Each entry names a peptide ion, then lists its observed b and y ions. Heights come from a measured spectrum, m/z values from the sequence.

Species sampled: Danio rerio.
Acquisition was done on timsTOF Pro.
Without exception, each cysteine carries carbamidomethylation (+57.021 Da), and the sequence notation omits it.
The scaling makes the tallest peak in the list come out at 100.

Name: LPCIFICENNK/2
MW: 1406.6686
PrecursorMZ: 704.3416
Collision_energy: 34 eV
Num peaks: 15
261.156 17 y2
371.175 100 b3
375.199 33 y3
484.259 41 b4
504.241 37 y4
631.327 62 b5
664.272 53 y5
744.411 24 b6
777.356 38 y6
904.442 28 b7
924.424 92 y7
1037.508 25 y8
1197.539 41 y9
1261.570 13 b10
1294.592 55 y10

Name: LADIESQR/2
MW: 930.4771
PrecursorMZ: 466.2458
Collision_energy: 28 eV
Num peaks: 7
300.155 95 b3
390.210 74 y3
519.252 88 y4
629.314 14 b6
632.336 100 y5
747.363 55 y6
818.400 29 y7

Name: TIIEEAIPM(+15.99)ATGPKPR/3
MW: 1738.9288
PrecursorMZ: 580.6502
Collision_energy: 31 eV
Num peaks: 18
328.198 42 y6 2+
328.223 54 b3
437.234 55 y8 2+
457.266 30 b4
485.761 50 y9 2+
497.319 22 y4
542.303 59 y10 2+
554.341 71 y5
586.308 10 b5
642.342 100 y12 2+
655.389 26 y6
657.345 45 b6
706.864 64 y13 2+
726.426 50 y7
763.406 97 y14 2+
873.461 12 y8
970.514 67 y9
1014.518 47 b9

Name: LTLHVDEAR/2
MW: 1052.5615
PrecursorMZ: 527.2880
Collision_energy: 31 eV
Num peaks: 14
215.139 10 b2
246.156 14 y2
328.223 7 b3
375.199 21 y3
465.282 18 b4
490.226 38 y4
564.350 5 b5
589.294 100 y5
679.377 4 b6
726.353 40 y6
808.420 3 b7
839.437 16 y7
879.457 4 b8
940.485 4 y8

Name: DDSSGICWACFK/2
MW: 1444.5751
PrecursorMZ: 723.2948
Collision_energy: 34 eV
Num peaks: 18
231.061 36 b2
294.181 100 y2
318.093 91 b3
405.125 45 b4
454.212 45 y3
462.147 36 b5
525.249 45 y4
575.231 22 b6
711.328 23 y5
735.261 16 b7
871.359 17 y6
921.341 10 b8
984.443 8 y7
992.378 26 b9
1041.464 15 y8
1128.496 18 y9
1152.408 7 b10
1215.529 33 y10

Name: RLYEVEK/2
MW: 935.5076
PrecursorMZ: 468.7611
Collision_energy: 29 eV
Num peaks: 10
270.192 13 b2
276.155 6 y2
375.224 14 y3
433.256 27 b3
504.266 5 y4
562.298 100 b4
661.367 35 b5
667.330 8 y5
780.414 4 y6
790.409 15 b6

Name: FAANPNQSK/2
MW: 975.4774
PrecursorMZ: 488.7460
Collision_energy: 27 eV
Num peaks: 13
219.113 8 b2
234.145 15 y2
290.150 7 b3
362.203 18 y3
404.193 13 b4
476.246 20 y4
501.246 2 b5
573.299 100 y5
615.289 2 b6
687.342 32 y6
758.379 38 y7
829.416 21 y8
830.379 5 b8

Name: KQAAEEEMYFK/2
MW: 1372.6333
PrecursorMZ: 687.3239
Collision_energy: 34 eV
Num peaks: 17
294.181 100 y2
328.198 17 b3
399.235 31 b4
457.245 43 y3
528.278 42 b5
588.285 26 y4
657.320 39 b6
717.328 26 y5
786.363 9 b7
846.370 29 y6
917.403 76 b8
975.413 31 y7
1046.450 38 y8
1080.467 31 b9
1117.487 27 y9
1227.535 9 b10
1245.546 28 y10

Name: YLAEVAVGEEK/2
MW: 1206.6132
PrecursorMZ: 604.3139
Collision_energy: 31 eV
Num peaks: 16
276.155 30 y2
277.155 32 b2
348.192 20 b3
405.198 17 y3
462.219 44 y4
477.234 14 b4
561.288 49 y5
576.303 10 b5
632.325 100 y6
647.340 23 b6
731.393 65 y7
746.408 20 b7
860.436 59 y8
931.473 95 y9
932.472 49 b9
1044.557 22 y10

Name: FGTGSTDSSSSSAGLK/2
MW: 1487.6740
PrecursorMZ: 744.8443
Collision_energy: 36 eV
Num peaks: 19
260.197 70 y2
306.145 20 b3
317.218 45 y3
363.166 26 b4
388.255 34 y4
450.198 11 b5
475.287 27 y5
551.246 25 b6
562.320 70 y6
649.352 100 y7
666.273 12 b7
736.384 66 y8
753.305 53 b8
823.416 23 y9
938.443 75 y10
1039.490 20 y11
1126.522 10 y12
1183.544 11 y13
1284.591 36 y14

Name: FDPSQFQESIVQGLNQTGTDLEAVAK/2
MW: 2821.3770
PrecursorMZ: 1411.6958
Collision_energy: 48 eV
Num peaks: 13
317.218 70 y3
388.255 42 y4
517.298 33 y5
575.246 100 b5
630.382 40 y6
722.314 55 b6
745.409 80 y7
846.457 32 y8
903.478 42 y9
979.416 32 b8
1004.526 38 y10
1066.448 37 b9
1179.532 18 b10

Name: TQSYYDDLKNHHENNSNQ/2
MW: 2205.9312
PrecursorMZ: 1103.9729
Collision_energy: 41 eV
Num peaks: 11
317.146 24 b3
462.194 65 y4
480.209 100 b4
576.237 67 y5
758.299 48 b6
842.339 24 y7
873.326 41 b7
1093.441 52 y9
1114.505 74 b9
1221.536 46 y10
1631.708 22 b13

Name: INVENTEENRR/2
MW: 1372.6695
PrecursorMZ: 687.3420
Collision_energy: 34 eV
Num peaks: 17
228.134 50 b2
327.203 67 b3
331.220 16 y2
445.263 100 y3
456.245 74 b4
570.288 26 b5
574.306 75 y4
671.336 35 b6
703.348 35 y5
800.378 52 b7
804.396 6 y6
918.439 32 y7
929.421 24 b8
1047.481 27 y8
1146.550 14 y9
1199.565 20 b10
1260.593 6 y10

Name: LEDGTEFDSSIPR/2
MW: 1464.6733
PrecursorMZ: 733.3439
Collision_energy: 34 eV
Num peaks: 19
243.134 39 b2
272.172 100 y2
358.161 15 b3
385.256 22 y3
415.182 15 b4
472.288 49 y4
516.230 68 b5
559.320 30 y5
645.273 22 b6
674.347 48 y6
792.341 28 b7
821.415 55 y7
907.368 28 b8
950.458 29 y8
1051.505 13 y9
1081.432 21 b10
1108.527 7 y10
1223.554 25 y11
1352.596 15 y12